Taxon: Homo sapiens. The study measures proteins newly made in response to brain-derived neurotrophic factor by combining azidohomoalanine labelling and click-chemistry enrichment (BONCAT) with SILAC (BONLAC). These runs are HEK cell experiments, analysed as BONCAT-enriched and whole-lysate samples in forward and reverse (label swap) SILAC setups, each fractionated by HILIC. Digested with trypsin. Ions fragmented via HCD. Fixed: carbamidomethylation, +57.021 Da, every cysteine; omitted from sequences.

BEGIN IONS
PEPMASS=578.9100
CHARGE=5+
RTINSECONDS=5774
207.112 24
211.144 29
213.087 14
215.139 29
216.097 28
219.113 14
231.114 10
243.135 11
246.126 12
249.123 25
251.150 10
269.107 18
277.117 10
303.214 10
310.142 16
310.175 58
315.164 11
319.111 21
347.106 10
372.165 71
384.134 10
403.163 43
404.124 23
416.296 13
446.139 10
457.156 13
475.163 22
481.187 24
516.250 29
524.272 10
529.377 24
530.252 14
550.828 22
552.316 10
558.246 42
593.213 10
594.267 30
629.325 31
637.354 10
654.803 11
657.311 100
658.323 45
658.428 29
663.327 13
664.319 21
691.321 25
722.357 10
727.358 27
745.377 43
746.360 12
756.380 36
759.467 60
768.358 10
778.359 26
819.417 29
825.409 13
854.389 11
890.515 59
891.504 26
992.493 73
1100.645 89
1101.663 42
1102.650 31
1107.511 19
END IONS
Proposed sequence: YAHWVVSQPPDMHLKPLMTELLKR isolated at M+1
Confidence: 75%
Competing matches: YAHWVVSQ(deam)PPDMHLKPLMTELLKR 15%
A deamidated peptide is hard to tell from a heavier isotope of the unmodified one.
Protein match: Transportin-2 (TNPO2, O14787) | Location: 462-485 | Organism: Homo sapiens | Observed mass: 2889.514 Da (M+1 peak)
Assigned peaks for the leading candidate: 303.214 y2; 416.296 y3; 529.377 y4; 658.428 y5; 759.467 y6; 890.515 y7; 1100.645 y9; 550.828 y9²⁺; 372.165 b3; 558.246 b4; 657.311 b5; 756.380 b6; 825.409 b21³⁺; 207.112 a2; 530.252 a4; 315.164 internal VSQ; 384.134 internal DMH; 481.187 internal PDMH; 594.267 internal PDMHL; 691.321 internal PPDMHL; 722.357 internal PDMHLK